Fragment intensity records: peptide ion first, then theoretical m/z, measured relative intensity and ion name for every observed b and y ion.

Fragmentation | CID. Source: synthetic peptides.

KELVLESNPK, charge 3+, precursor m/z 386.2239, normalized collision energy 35
147.113 2 y1
223.124 2 y4(2+)
235.652 5 b4(2+)
244.166 7 y2
258.145 3 b2
287.645 8 y5(2+)
292.194 41 b5(2+)
344.187 48 y6(2+)
356.716 39 b6(2+)
358.208 7 y3
371.229 15 b3
393.721 2 y7(2+)
400.232 2 b7(2+)
445.241 42 y4
450.263 4 y8(2+)
457.253 9 b8(2+)
470.297 100 b4
505.779 5 b9(2+)
574.283 58 y5
583.381 21 b5
687.367 5 y6

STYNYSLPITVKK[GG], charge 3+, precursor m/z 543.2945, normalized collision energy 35
189.087 3 b2
261.156 3 y1
295.187 4 y4(2+)
352.150 1 b3
389.251 5 y2
400.255 100 y6(2+)
456.797 14 y7(2+)
466.193 2 b4
488.319 7 y3
500.313 11 y8(2+)
581.845 6 y9(2+)
589.367 20 y4
629.257 5 b5
638.867 9 y10(2+)
702.451 6 y5
716.289 3 b6
720.398 43 y11(2+)
770.922 2 y12(2+)
799.504 17 y6
829.373 9 b7

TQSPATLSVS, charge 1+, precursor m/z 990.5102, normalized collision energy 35
485.235 5 b5
586.283 4 b6
674.372 31 y7
699.367 37 b7
761.404 19 y8
786.399 18 b8
885.468 100 b9

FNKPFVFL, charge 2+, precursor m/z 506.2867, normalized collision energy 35
262.119 16 b2
279.170 62 y2
367.205 2 b6(2+)
378.239 3 y3
390.214 10 b3
432.753 9 y7(2+)
440.739 64 b7(2+)
487.266 3 b4
622.360 33 y5
634.335 7 b5
733.403 100 b6
750.455 38 y6
864.498 11 y7
880.472 44 b7

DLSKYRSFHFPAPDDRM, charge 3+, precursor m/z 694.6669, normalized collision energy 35
304.158 4 b5(2+)
306.159 5 y2
316.150 1 b3
382.208 1 b6(2+)
401.182 6 y7(2+)
421.186 17 y3
474.716 20 y8(2+)
499.259 17 b8(2+)
536.213 2 y4
543.245 2 y9(2+)
567.788 20 b9(2+)
607.309 7 b5
616.779 3 y10(2+)
633.266 18 y5
641.322 100 b10(2+)
660.296 2 y11(2+)
704.303 3 y6
725.367 11 b12(2+)
763.410 2 b6
773.894 2 b13(2+)
801.356 62 y7
819.878 3 y13(2+)
831.407 32 b14(2+)
850.442 2 b7
883.925 4 y14(2+)
888.921 7 b15(2+)
927.441 7 y15(2+)
948.424 8 y8
966.971 2 b16(2+)
983.983 2 y16(2+)
997.510 30 b8
1134.569 4 b9
1281.637 4 b10

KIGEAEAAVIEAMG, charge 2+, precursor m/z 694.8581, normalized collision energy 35
207.080 4 y2
242.186 2 b2
278.117 3 y3
407.159 8 y4
428.250 3 b4
435.240 2 b9(2+)
491.782 2 b10(2+)
499.287 4 b5
520.244 15 y5
556.303 17 b11(2+)
591.822 100 b12(2+)
619.312 25 y6
628.330 16 b6
657.342 65 b13(2+)
699.367 3 b7
761.386 3 y8
770.404 14 b8
869.473 32 b9
890.429 2 y9
961.466 1 y10
982.557 24 b10
1111.599 12 b11
1147.530 2 y12
1182.636 28 b12
1260.614 1 y13

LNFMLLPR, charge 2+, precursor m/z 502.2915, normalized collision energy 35
175.119 4 y1
228.134 41 b2
272.172 50 y2
375.203 37 b3
385.256 70 y3
388.728 9 y6(2+)
445.749 4 y7(2+)
498.340 20 y4
506.243 2 b4
619.327 32 b5
629.380 52 y5
732.411 27 b6
776.449 100 y6
829.464 2 b7
890.492 5 y7